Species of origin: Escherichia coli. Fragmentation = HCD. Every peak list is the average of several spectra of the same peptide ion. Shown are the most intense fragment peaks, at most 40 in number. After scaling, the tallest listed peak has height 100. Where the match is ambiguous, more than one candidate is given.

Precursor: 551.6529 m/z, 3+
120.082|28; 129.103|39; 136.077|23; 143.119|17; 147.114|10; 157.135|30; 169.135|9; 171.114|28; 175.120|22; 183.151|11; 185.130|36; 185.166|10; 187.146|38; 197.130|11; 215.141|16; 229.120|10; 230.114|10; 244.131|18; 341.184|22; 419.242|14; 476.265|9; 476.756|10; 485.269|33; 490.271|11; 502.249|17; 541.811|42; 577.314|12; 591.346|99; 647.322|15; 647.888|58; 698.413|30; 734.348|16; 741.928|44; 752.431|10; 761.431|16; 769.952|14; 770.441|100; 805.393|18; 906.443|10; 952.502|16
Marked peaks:
175.120  y_1 +R
485.269  y_8(2+)
541.811  y_9(2+) +I
591.346  y_10(2+) +V
647.888  y_11(2+) +L
698.413  y_12(2+) +T
741.928  y_13(2+) +S
770.441  y_14(2+) +G
171.114  b_2 +LG
952.502  y_8-NH3
476.265  y_8-H2O(2+)
476.756  y_8-NH3(2+)
761.431  y_14-H2O(2+)
341.184  b_4-H2O
143.119  a_2
187.146  TL-CO internal
197.130  TL-H2O internal
215.141  TL internal
Sequence: LGSTLVIPLRGENQR
Probability: 0.99
Mods: none
Elemental formula: C71H125N23O22
Intensity explained: 62%
Stretches of unproven order: P8-Q14